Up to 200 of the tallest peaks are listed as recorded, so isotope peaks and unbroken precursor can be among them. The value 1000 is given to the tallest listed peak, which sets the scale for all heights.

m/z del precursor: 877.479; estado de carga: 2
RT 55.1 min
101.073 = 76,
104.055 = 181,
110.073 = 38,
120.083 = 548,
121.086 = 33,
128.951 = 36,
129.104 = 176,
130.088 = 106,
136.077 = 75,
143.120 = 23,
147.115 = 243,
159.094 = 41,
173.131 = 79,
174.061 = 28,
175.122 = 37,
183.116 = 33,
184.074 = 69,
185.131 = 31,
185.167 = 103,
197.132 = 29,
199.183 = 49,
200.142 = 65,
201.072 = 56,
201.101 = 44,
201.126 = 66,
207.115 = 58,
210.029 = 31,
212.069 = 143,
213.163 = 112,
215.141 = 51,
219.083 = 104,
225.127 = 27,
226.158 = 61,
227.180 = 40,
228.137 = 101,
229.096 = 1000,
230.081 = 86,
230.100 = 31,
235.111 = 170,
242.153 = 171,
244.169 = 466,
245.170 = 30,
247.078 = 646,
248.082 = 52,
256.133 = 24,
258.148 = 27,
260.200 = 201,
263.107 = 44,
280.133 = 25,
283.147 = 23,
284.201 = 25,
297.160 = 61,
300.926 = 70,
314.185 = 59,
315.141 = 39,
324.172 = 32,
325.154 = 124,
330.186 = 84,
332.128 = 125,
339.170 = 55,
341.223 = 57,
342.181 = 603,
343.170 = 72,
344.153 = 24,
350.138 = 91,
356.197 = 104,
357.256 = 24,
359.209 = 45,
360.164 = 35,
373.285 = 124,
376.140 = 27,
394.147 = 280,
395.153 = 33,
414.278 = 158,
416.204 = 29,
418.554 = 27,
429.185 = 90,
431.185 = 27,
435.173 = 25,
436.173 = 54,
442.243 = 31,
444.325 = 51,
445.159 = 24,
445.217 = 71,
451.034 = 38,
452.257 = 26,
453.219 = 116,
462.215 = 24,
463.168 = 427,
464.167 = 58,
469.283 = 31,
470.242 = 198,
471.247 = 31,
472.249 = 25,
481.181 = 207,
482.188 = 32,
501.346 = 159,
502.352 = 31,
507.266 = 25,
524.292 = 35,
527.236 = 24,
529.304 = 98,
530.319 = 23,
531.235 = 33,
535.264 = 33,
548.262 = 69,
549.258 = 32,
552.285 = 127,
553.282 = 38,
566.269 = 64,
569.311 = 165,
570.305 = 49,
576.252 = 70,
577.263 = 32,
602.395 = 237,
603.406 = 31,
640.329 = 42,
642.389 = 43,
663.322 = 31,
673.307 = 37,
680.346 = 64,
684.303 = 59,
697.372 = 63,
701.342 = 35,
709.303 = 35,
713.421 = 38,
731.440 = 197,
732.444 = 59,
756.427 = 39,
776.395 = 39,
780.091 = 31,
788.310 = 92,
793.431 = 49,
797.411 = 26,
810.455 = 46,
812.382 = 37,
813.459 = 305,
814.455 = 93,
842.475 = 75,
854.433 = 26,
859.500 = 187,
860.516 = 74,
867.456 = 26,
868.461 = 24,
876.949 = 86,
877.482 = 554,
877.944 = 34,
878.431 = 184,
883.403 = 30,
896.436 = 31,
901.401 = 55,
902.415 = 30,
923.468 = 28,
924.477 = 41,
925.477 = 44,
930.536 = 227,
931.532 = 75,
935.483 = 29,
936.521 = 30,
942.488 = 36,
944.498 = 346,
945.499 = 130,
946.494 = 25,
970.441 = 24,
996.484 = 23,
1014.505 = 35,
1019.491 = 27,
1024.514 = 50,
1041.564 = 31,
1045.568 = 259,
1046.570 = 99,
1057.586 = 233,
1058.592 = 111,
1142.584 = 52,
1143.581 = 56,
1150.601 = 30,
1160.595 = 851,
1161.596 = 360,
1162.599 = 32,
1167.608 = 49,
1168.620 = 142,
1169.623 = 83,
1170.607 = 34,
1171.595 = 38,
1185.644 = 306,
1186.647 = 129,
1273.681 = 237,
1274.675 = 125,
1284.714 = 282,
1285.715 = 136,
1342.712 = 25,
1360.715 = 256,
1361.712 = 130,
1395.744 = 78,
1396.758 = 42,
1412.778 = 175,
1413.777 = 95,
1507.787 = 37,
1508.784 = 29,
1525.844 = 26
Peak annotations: y1+ +K (147.115), y2+ +P (244.169), y3+ +L (357.256), y4+ +G (414.278), y5+ +D (529.304), y6+ +I (642.389), y7+ +N (756.427), y8+ +G (813.459), y9+ +M (944.498), y10+ +I (1057.586), y11+ +Q (1185.644), y12+ +V (1284.714), y13+ +Q (1412.778), b2+ +NN (229.096), b3+ +I (342.181), b4+ +Q (470.242), b5+ +V (569.311), b6+ +Q (697.372), b7+ +I (810.455), y1-H2O+ (129.104), y1-NH3+ (130.088), y2-H2O+ (226.158), y11-NH3+ (1168.620), y13-NH3+ (1395.744), b2-NH3+ (212.069), b3-H2O+ (324.172), b3-NH3+ (325.154), b4-NH3+ (453.219), b5-NH3+ (552.285), b6-NH3+ (680.346), b7-NH3+ (793.431), b8-NH3+ (924.477), a2+ (201.101), a3+ (314.185), parent++ (877.482), internal-IQV (341.223), internal-NIQ (356.197), internal-IMGN (416.204), internal-IQVQ (469.283), Q immonium (101.073), M immonium (104.055), b2+ isotope (230.100), y2+ isotope (245.170), b4+ isotope (471.247), y8+ isotope (814.455), b8-NH3+ isotope (925.477), y9+ isotope (945.499), y9+ 2nd isotope (946.494), y10+ isotope (1058.592), y11-NH3+ isotope (1169.623), y11+ isotope (1186.647), y12+ isotope (1285.715), y13-NH3+ isotope (1396.758), y13+ isotope (1413.777)
Proposed peptides:
#1 NNIQVQIMGNIDGLPK [99%]
Calculated monoisotopic mass: 1752.9193 Da
Explained intensity: 41%
Cleavages seen: 14 of 15
Species: Leuconostoc gelidum
Neutral mass: 1752.943 Da
Order not fixed by the main ion series: none
Apparently also in the isolation window: MDFSIDDAQETGAIIK, 2+, precursor 877.43. Ions: b2+ (247.078), y2+ (260.200), y3+ (373.285), b3+ (394.147), y4+ (444.325), b4+ (481.181), y5+ (501.346), y6+ (602.395), y7+ (731.440), y8+ (859.500), y9+ (930.536), y10+ (1045.568), y11+ (1160.595), y12+ (1273.681), y13+ (1360.715), y14+ (1507.787)

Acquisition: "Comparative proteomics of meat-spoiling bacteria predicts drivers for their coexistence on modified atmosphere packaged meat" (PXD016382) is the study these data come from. Proteins were subjected to digestion with trypsin. MS/MS on Q Exactive HF-X, fragmentation by HCD.